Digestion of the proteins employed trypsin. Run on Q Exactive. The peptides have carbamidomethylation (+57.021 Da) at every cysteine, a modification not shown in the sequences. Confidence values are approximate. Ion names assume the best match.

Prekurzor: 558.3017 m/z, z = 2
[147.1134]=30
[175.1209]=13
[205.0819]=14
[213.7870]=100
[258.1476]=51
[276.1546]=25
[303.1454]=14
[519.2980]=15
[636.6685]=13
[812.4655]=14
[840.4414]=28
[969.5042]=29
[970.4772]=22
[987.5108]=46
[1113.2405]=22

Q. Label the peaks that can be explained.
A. 147.1134 [y1 +K]; 276.1546 [y2 +E]; 987.5108 [y8]; 519.2980 [b4]; 840.4414 [b7 +PSH]; 969.5042 [b8 +E]; 258.1476 [y2-H2O]; 970.4772 [y8-NH3]

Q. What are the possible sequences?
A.
1. KAYRPSHEK 0.99

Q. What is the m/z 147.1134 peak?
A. For m/z 147.1134, the assignment is y1: the last residue (K), charge 1+.

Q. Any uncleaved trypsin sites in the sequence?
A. 1 left uncut: after K1.

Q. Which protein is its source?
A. Citrate lyase subunit beta-like protein (citE, P9WPE1), residues 219 to 227.

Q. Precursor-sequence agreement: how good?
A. Compared with the calculated m/z (558.3014), the error amounts to +0.5 ppm.